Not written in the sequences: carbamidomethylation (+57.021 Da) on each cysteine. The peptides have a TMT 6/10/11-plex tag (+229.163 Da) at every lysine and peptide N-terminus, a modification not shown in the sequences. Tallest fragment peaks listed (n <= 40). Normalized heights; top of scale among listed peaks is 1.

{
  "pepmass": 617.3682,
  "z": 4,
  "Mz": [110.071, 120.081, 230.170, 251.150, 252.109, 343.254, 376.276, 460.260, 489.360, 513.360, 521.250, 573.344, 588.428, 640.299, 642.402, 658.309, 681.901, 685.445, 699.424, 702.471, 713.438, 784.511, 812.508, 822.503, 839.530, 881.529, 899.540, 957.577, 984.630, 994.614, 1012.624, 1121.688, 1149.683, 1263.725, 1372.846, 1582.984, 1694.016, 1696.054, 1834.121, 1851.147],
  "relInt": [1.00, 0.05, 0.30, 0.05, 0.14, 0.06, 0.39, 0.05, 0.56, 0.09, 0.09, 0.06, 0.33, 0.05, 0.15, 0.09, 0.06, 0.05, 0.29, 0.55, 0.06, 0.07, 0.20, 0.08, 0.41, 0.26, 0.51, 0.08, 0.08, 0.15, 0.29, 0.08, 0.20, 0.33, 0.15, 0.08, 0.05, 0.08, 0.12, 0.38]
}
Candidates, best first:
1. TEILSLEKPLLLHTGMGR (probable)
Modified residues: only the fixed ones; Molecular formula: C105[13C]8H194N26[15N]2O30S; Theoretical neutral mass: 2465.4445 Da; Mass error: -0.3 ppm; Backbone bonds with an ion: 7 of 17; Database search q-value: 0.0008; Protein: NIF3-like protein 1 (NIF3L1, Q9GZT8); Measured neutral mass: 2465.444 Da
Matched peaks:
110.071 H immonium
839.530 b11-18^2
230.170 tag ion
1372.846 b8
658.309 y6
521.250 y5
1696.054 b11
1582.984 b10
573.344 b3
640.299 y6-18
460.260 b2

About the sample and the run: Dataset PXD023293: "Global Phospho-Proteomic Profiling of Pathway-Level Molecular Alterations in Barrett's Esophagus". The sample was sourced from Homo sapiens. Sample details: material: esophageal biopsy; multiplexed: Barrett's esophagus, paired adjacent normal and non-Barrett's control biopsies. The proteins underwent trypsin digestion. The peptides were measured on Q Exactive HF-X. Peaks come from MaxQuant's processed lists, in which most multiply charged fragments are given as 1+.